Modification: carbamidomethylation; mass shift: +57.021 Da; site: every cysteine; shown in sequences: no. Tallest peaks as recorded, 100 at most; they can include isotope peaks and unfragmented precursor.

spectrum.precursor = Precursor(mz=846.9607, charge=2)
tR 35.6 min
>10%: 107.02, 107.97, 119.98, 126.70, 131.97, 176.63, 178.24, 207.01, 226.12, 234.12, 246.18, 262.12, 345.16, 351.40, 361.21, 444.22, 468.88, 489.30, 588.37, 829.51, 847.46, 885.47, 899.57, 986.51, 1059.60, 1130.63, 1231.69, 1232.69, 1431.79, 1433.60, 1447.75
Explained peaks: 246.18 [y2 +VK]; 361.21 [y3 +N[+0.9840]]; 489.30 [y4 +K]; 588.37 [y5 +V]; 829.51 [y8 +GAI]; 1059.60 [y10 +TE]; 1130.63 [y11 +A]; 1231.69 [y12 +T]; 1431.79 [y14 +TV]; 262.12 [b2 +NF]; 1447.75 [b14]; 345.16 [b3-H2O]; 444.22 [b4-H2O]; 234.12 [a2]; 1232.69 [y12 iso1]
Sequence: NFTVTATEGAIVKN[+0.9840]VK
P(correct): 99%
Close rivals: -
Molecular formula: C75H125N19O25; Monoisotopic mass: 1691.9094 Da; Error: -1.5 ppm; Explained intensity: 62%; Bond coverage: 9 of 15; Precursor neutral mass: 1691.907 Da

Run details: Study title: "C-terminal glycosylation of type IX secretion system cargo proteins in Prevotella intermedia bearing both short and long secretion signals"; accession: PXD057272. The specimen is from Prevotella intermedia ATCC 25611 = DSM 20706. Sample conditions: strain: ATCC 25611; medium: brain-heart infusion and tryptic soy broth with hemin, vitamin K and cysteine; time: 24 h growth. The proteins underwent trypsin digestion. Spectra from Orbitrap Fusion Lumos, fragmentation method HCD.